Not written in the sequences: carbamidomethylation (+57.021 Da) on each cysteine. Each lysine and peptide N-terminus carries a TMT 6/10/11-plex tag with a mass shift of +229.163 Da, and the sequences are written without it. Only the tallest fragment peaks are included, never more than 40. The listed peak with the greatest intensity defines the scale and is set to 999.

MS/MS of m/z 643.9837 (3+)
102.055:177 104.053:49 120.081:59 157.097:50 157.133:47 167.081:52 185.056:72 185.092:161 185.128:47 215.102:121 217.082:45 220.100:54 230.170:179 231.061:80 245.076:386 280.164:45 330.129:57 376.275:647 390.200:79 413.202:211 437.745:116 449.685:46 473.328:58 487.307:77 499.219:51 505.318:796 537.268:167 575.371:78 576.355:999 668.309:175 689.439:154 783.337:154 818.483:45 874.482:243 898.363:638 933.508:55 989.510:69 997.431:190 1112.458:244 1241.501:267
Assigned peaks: imm E = 102.055 | imm M = 104.053 | imm F = 120.081 | internal LA-28 = 157.133 | internal LA = 185.128 | internal DV = 215.102 | internal DE-28 = 217.082 | intact tag = 230.170 | internal DD = 231.061 | internal DE = 245.076 | y3-17^2+ = 280.164 | internal DDV = 330.129 | y1 = 376.275 | b1 = 390.200 | y2-18 = 487.307 | y2 = 505.318 | b2 = 537.268 | y3 = 576.355 | b3 = 668.309 | y4 = 689.439 | b4 = 783.337 | y5 = 818.483 | b5 = 898.363 | y6 = 933.508 | b6 = 997.431 | b7 = 1112.458 | b8 = 1241.501
Leading candidate: CFMDDVDELAEK
Probability: 99%
Could also be: -
Modifications: only the fixed ones | Elemental formula: C77[13C]8H134N16[15N]2O28S2 | Monoisotopic mass: 1928.9265 Da | Intensity explained: 83% | Neutral mass: 1928.929 Da | Order not fixed by the main ion series: none

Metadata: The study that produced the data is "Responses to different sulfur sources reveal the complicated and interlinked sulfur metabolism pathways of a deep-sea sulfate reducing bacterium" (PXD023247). The sample is from Oceanidesulfovibrio marinus. Sample conditions: run type: fraction series; strain: CS1; material: cells. The sample was digested using trypsin. The instrument was Q Exactive Plus, and the fragmentation method was HCD.